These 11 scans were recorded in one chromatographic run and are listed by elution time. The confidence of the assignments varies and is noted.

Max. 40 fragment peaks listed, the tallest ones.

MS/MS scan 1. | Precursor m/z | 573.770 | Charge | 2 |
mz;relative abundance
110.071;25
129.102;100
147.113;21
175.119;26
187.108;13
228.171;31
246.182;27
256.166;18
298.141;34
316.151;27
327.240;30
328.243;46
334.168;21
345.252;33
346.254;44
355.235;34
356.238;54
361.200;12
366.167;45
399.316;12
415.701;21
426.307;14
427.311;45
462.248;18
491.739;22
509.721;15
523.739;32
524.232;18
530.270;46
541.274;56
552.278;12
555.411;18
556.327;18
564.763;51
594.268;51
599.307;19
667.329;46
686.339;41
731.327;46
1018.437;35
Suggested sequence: VSEVHGM[Oxidation]SQR via the M+1 peak
Probability: 0.90
Mods: oxidation on M7; Calculated monoisotopic mass: 1144.5295 Da
Fragment matches:
175.119 y1 +R
594.268 y5
731.327 y6 +H
366.167 y6^2
415.701 y7^2 +V
523.739 y9^2 +SE
187.108 b2 +VS
316.151 b3 +E
552.278 b5 +VH
530.270 y5-CH4SO
667.329 y6-CH4SO
334.168 y6-CH4SO^2
491.739 y9-CH4SO^2
298.141 b3-H2O
541.274 precursor-CH4SO^2
564.763 precursor-NH3^2
110.071 immonium H

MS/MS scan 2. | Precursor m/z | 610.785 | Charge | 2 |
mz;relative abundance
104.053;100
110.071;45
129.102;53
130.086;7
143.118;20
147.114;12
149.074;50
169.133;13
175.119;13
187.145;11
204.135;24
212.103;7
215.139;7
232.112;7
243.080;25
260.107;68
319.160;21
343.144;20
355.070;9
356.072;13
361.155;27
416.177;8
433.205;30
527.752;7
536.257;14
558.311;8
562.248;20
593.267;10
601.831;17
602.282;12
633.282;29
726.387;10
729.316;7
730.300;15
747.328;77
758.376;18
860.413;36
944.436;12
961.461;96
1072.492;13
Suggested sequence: MQTINAENN[Deamidated]GK
Probability: 0.98
Mods: deamidation on N9; Calculated monoisotopic mass: 1219.5503 Da
Fragment matches:
147.114 y1 +K
204.135 y2 +G
319.160 y3 +N[Deamidated]
433.205 y4 +N
562.248 y5 +E
633.282 y6 +A
747.328 y7 +N
860.413 y8 +I
961.461 y9 +T
260.107 b2 +MQ
361.155 b3 +T
129.102 y1-H2O
130.086 y1-NH3
416.177 y4-NH3
729.316 y7-H2O
730.300 y7-NH3
944.436 y9-NH3
1072.492 y10-NH3
536.257 y10-H2O^2
243.080 b2-NH3
343.144 b3-H2O
232.112 a2
187.145 int. TI-CO
215.139 int. TI
104.053 immonium M

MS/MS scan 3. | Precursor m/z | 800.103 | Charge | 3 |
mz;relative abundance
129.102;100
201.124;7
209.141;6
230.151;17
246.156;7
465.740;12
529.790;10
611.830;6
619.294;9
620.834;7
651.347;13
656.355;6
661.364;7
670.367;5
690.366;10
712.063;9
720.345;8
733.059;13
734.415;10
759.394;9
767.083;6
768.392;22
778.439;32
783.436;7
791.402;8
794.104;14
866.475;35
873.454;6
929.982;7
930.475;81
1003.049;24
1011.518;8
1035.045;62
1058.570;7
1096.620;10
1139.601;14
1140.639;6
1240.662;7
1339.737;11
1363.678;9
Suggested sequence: VTKPINKEADGSVKPITPM[Oxidation]EAR via the M+1 peak
Probability: 0.80
Competing matches: VTKPINKEADGSVKPITP[Oxidation]MEAR via the M+1 peak (prob. 0.10)
These differ only in where the modification sits.
Fragment matches under the best match:
246.156 y2 +AR
619.294 y5 +PM[Oxidation]E
720.345 y6 +T
930.475 y8 +PI
465.740 y8^2
1058.570 y9 +K
529.790 y9^2
651.347 y12^2 +GSV
929.982 y17^2
1035.045 y19^2 +PI
690.366 y19^3
733.059 y20^3 +K
201.124 b2 +VT
1096.620 b10
1240.662 b12 +GS
620.834 b12^2
1339.737 b13 +V
670.367 b13^2
734.415 b14^2 +K
866.475 y8-CH4SO
611.830 b12-H2O^2
661.364 b13-H2O^2
1003.049 b19-H2O^2
778.439 precursor-CH4SO^3
794.104 precursor-NH3^3
230.151 int. TK

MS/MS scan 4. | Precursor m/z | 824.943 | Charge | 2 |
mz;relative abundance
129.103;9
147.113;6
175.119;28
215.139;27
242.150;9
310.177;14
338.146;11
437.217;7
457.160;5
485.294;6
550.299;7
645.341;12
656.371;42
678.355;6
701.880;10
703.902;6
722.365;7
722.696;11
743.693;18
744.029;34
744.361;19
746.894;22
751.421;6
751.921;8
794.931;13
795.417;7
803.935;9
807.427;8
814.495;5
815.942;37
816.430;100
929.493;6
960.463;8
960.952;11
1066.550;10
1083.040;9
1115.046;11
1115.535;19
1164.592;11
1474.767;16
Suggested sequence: no confident match

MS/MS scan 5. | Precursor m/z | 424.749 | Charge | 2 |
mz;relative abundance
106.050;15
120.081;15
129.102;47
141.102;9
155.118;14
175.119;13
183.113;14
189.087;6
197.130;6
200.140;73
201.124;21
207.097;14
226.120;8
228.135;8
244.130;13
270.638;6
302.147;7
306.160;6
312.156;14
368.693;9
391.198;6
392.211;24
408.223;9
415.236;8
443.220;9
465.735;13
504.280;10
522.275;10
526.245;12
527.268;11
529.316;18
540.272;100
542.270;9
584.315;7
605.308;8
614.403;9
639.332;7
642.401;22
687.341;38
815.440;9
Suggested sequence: KVGPFLTS
Probability: 0.60
Fragment matches:
106.050 y1 +S
207.097 y2 +T
529.316 b5
642.401 b6 +L
189.087 y2-H2O
183.113 b4-NH3^2
614.403 a6
120.081 immonium F

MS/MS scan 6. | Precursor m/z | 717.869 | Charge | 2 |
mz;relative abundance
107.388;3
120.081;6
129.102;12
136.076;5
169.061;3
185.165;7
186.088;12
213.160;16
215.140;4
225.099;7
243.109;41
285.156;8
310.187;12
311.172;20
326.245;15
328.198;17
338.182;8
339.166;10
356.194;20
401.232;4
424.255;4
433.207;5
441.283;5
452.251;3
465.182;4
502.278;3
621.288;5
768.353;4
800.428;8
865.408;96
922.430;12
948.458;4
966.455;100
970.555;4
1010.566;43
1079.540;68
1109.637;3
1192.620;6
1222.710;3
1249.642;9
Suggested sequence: ANGLITPFRPMSM
Probability: 0.99
Mods: none; Calculated monoisotopic mass: 1433.7159 Da; Peptide ends: one end was not made by the enzyme
Fragment matches:
465.182 y4
621.288 y5 +R
768.353 y6 +F
865.408 y7 +P
433.207 y7^2
966.455 y8 +T
1079.540 y9 +I
1192.620 y10 +L
1249.642 y11 +G
186.088 b2 +AN
243.109 b3 +G
356.194 b4 +L
970.555 b9
169.061 b2-NH3
225.099 b3-H2O
338.182 b4-H2O
339.166 b4-NH3
452.251 b5-NH3
328.198 a4
215.140 int. IT
285.156 int. NGL
401.232 int. PFR
502.278 int. TPFR
120.081 immonium F

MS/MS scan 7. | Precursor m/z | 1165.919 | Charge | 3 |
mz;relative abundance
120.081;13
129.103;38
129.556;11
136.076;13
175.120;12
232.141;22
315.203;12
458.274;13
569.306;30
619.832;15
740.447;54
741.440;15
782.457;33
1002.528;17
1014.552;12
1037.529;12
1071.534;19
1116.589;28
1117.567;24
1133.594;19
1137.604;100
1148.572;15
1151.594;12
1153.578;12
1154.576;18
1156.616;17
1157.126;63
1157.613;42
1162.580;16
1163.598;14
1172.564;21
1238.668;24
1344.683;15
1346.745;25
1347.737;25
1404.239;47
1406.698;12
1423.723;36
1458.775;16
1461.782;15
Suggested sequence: SKVW[Oxidation]YDIYTPQSFGGDVIGQTPANDPANLIGR
Probability: 0.35
Fragment matches:
175.120 y1 +R
232.141 y2 +G
740.447 y7
1137.604 y11
569.306 y11^2
1238.668 y12 +T
619.832 y12^2
1423.723 y14 +GQ
1162.580 y23^2
315.203 b3 +SKV
1071.534 b8
1172.564 b9 +T
1406.698 y14-NH3
1153.578 y23-H2O^2
120.081 immonium F
136.076 immonium Y

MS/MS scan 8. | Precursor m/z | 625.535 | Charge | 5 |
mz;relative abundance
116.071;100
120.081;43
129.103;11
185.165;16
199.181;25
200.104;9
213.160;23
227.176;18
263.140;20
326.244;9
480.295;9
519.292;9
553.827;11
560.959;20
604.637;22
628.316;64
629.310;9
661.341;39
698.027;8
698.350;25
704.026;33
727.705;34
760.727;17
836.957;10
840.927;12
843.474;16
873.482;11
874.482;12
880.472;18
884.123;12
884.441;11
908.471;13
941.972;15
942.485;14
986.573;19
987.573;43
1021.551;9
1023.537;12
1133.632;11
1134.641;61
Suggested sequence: VLIFGGGAQVAQVAMGAISEADRHNIRGER via the M+1 peak
Probability: 0.90
Mods: none; Calculated monoisotopic mass: 3121.6203 Da
Fragment matches:
519.292 y8^2
840.927 y15^2
560.959 y15^3
604.637 y16^3 +M
941.972 y17^2 +A
628.316 y17^3
661.341 y18^3 +V
704.026 y19^3 +Q
727.705 y20^3 +A
760.727 y21^3 +V
884.123 y26^3
213.160 b2 +VL
326.244 b3 +I
843.474 b9
185.165 a2
199.181 int. LI-CO
200.104 int. AQ
227.176 int. LI
120.081 immonium F

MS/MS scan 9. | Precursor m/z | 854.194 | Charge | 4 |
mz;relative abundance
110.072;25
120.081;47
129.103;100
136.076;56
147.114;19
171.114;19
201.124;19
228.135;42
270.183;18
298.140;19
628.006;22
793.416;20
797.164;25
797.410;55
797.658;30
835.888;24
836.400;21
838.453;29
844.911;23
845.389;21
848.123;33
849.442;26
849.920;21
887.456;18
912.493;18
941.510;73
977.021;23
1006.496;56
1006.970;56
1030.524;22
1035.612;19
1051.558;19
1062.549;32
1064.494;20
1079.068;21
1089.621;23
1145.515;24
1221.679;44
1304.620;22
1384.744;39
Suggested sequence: LNPPDEDKFSIGFAPEASIYGETTINAFLKK via the M+1 peak
Probability: 0.90
Mods: none; Calculated monoisotopic mass: 3411.7238 Da
Fragment matches:
147.114 y1 +K
1035.612 y9
1221.679 y11 +GE
1384.744 y12 +Y
941.510 y17^2
628.006 y17^3
977.021 y18^2 +A
1079.068 y20^2 +GF
1062.549 y29^3
797.164 y29^4
228.135 b2 +LN
129.103 y1-H2O
1006.496 b19-NH3^2
849.442 precursor-H2O^4
171.114 int. IG
201.124 int. SI
298.140 int. APE
120.081 immonium F
136.076 immonium Y
797.410 y29^4 13C
797.658 y29^4 13C2

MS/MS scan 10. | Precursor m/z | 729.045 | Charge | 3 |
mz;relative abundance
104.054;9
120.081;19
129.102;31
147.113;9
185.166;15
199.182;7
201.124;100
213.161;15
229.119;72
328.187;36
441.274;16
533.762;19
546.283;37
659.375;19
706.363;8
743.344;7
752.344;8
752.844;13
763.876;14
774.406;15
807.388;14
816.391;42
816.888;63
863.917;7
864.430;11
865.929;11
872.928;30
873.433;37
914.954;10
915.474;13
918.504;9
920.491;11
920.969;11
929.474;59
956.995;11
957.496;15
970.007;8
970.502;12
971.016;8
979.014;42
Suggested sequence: DIVLLPTFEVFVDLPSSQK with a calcium ion in place of two protons (+37.947 Da) (unlocalised)
Probability: 0.40
Fragment matches:
147.113 y1 +K
546.283 y5
659.375 y6 +L
774.406 y7 +D
816.391 y14^2
872.928 y15^2 +L
929.474 y16^2 +L
979.014 y17^2 +V
229.119 b2 +DI
328.187 b3 +V
441.274 b4 +L
129.102 y1-H2O
807.388 y14-H2O^2
863.917 y15-H2O^2
864.430 y15-NH3^2
920.969 y16-NH3^2
970.007 y17-H2O^2
970.502 y17-NH3^2
201.124 a2
185.166 int. IV-CO
213.161 int. IV
120.081 immonium F
816.888 y14^2 13C
873.433 y15^2 13C

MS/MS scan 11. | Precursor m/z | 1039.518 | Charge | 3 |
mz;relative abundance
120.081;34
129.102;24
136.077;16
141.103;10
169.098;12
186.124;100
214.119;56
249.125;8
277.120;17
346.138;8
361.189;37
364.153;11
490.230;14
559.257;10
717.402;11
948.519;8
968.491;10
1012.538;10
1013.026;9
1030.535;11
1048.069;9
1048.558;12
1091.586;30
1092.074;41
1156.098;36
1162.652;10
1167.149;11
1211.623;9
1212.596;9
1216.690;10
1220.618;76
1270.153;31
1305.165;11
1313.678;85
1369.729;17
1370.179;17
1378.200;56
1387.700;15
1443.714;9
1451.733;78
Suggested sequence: NVFESVEESAQYIADRDYNWLIGRLK via the M+1 peak
Probability: 0.90
Mods: none; Calculated monoisotopic mass: 3114.5411 Da
Fragment matches:
1162.652 y9
717.402 y11^2 +RD
948.519 y15^2
1012.538 y16^2 +Q
1048.069 y17^2 +A
1091.586 y18^2 +S
1156.098 y19^2 +E
1220.618 y20^2 +E
1270.153 y21^2 +V
1313.678 y22^2 +S
1378.200 y23^2 +E
1451.733 y24^2 +F
214.119 b2 +NV
361.189 b3 +F
490.230 b4 +E
129.102 y1-H2O
1211.623 y20-H2O^2
1305.165 y22-NH3^2
559.257 b5-H2O
186.124 a2
249.125 int. FE-CO
277.120 int. FE
346.138 int. FES-H2O
364.153 int. FES
120.081 immonium F
136.077 immonium Y

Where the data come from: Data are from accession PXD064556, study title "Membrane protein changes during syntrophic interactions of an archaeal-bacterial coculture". The study's record names Nitratidesulfovibrio vulgaris str. Hildenborough and Methanococcus maripaludis S2. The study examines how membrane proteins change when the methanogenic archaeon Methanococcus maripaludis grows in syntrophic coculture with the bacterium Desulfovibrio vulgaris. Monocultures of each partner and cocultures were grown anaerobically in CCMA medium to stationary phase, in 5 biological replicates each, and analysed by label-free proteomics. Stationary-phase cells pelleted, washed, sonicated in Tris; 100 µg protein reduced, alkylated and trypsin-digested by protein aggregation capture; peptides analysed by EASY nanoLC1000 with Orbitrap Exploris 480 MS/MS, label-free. Recorded for this sample: treatment: monoculture; material: whole cells; medium: CCMA medium, anaerobic, 37 °C; time: stationary phase. The protein sample was treated with trypsin for digestion. Fragmentation by HCD; spectra measured on Orbitrap Exploris 480.